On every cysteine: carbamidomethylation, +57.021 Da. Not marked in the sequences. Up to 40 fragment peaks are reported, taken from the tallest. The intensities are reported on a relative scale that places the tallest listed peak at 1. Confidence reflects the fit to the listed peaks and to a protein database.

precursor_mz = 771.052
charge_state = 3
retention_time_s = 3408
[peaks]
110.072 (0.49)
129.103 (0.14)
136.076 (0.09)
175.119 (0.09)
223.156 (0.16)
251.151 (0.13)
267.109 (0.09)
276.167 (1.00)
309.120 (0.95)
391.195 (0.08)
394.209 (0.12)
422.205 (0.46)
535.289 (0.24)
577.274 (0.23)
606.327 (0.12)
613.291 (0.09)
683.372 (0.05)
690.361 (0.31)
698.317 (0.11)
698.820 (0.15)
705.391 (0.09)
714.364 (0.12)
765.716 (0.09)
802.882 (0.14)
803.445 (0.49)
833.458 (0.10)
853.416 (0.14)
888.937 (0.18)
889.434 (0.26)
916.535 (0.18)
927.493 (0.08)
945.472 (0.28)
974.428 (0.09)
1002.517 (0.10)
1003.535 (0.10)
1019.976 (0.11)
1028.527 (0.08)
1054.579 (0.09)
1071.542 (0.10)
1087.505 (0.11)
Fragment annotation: 175.119 y1 +R; 276.167 y2 +T; 391.195 y3 +D; 577.274 y4 +W; 690.361 y5 +L; 803.445 y6 +L; 916.535 y7 +I; 802.882 y13^2; 853.416 y14^2 +T; 888.937 y15^2 +A; 945.472 y16^2 +L; 309.120 b2 +[Acetyl]-EH; 422.205 b3 +I; 535.289 b4 +L; 606.327 b5 +A; 698.317 b12^2; 394.209 a3; 223.156 HI-28 internal; 251.151 HI internal; 267.109 EH internal; 110.072 imm. H; 136.076 imm. Y; 698.820 b12^2 13C; 889.434 y15^2 13C
Peptide call: [Acetyl]-EHILATGSYDEHILLWDTR 0.99
Calculated mass: 2310.1281 Da
Intensity explained: 81%
Backbone bonds with an ion: 12 of 18
Protein: Diphthine methyltransferase (DPH7, Q9BTV6)
Taxon: Homo sapiens
Neutral mass: 2310.134 Da

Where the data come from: The sample analysed here came from Homo sapiens. Proteins were proteolysed with trypsin. Fragmented by HCD.